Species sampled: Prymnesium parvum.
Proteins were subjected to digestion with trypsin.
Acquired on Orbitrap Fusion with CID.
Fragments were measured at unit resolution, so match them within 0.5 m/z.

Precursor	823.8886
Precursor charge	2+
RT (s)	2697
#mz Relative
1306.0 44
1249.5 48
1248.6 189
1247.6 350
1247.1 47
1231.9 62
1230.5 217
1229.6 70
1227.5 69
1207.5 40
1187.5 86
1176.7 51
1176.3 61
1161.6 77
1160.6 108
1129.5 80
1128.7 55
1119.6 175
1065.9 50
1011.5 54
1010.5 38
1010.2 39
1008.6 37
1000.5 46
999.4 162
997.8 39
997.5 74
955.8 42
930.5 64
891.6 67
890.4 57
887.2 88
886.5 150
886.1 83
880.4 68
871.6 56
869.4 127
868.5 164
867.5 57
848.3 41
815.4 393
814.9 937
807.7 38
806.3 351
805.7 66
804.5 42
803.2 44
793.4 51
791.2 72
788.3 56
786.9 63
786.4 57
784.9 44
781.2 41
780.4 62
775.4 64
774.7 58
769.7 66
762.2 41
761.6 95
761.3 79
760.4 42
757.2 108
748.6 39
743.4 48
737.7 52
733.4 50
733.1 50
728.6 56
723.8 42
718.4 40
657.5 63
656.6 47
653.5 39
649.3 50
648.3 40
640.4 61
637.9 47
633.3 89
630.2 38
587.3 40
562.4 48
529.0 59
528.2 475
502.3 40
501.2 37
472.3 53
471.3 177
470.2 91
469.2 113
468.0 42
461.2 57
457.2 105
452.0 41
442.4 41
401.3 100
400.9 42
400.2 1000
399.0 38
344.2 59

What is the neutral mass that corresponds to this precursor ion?
1645.763 Da, the result of (m/z minus 1.00728) times 2.

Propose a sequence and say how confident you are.
TASC[Carbamidomethyl]VEIETQGAPQR, probability 0.99

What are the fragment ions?
y3 (400.2); y4 (471.3); y5 (528.2); y7 (757.2); y8 (886.5); y9 (999.4); b6 (648.3); b7 (761.3); b8 (890.4); b10 (1119.6); b12 (1247.6); y8-H2O (868.5); b5-H2O (501.2); b6-H2O (630.2); b7-H2O (743.4); b12-H2O (1229.6); b12-NH3 (1230.5); prec-H2O^2 (814.9); y4+i (472.3); y9+i (1000.5); b12+i (1248.6)

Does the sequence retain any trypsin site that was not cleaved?
Missed cleavages: none.

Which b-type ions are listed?
b6, b7, b8, b10 and b12.

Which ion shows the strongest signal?
m/z: 400.2 | Ion: y3 | Description: the last 3 residues (PQR), charge 1+